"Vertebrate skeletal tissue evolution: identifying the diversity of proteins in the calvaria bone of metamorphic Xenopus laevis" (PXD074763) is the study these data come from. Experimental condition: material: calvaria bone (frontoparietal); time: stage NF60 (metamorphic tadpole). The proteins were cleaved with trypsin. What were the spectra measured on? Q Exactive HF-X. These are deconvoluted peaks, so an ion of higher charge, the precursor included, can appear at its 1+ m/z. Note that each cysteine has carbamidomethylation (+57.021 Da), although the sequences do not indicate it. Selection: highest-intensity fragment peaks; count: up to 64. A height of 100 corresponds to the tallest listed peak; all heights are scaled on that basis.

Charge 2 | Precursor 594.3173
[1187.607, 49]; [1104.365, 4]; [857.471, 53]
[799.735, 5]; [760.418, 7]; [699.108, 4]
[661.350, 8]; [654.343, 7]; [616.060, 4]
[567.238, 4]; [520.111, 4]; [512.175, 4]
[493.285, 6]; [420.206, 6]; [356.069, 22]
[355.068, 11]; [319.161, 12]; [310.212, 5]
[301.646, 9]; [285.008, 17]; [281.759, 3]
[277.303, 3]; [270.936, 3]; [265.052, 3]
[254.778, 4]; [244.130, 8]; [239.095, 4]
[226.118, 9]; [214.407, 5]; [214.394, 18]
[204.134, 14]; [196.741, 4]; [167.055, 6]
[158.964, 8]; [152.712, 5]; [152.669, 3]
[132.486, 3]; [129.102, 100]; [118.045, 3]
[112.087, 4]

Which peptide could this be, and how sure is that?
SDKPVLQTN(deam)GK
Confidence: very strong

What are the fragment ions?
y1-H2O 129.10 | y2 204.13 | int(PVL) 310.21 | y3 319.16 | y4 420.21 | y9^2+ 493.29 | int(PVLQTN(deam)) 654.34 | y6 661.35 | y7 760.42 | y8 857.47

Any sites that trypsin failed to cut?
Zero.

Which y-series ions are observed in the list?
y2, y3, y4, y6, y7, y8 and y9.

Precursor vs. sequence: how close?
Taking 594.3170 as the calculated m/z, the error equals +0.6 ppm.